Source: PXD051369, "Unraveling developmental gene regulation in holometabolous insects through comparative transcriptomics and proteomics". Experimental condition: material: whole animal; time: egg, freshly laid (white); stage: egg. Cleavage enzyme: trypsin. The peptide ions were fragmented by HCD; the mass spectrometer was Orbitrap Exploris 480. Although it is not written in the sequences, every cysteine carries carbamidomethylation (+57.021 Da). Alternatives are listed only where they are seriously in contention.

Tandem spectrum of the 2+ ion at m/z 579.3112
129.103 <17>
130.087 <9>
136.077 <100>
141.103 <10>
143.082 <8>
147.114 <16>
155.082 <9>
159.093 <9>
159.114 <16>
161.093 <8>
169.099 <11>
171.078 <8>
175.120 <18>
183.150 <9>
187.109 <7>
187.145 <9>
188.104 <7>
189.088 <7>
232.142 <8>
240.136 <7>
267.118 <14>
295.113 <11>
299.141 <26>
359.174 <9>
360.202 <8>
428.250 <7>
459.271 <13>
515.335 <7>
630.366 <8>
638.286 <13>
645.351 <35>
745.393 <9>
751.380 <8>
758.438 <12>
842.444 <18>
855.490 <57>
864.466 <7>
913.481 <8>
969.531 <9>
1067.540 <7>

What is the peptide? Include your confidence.
1) TSNPLWNAVR - 99%

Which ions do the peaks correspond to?
- 175.120: y1
- 459.271: y4
- 645.351: y5
- 758.438: y6
- 855.490: y7
- 428.250: y7^2+
- 969.531: y8
- 189.088: b2
- 171.078: b2-H2O
- 161.093: a2
- 159.093: W immonium
Probably co-isolated: NTLTAHALAPDDNILR (3+, m/z 578.98): y4 515.335, y5 630.366, y6 745.393, y7 842.444, y8 913.481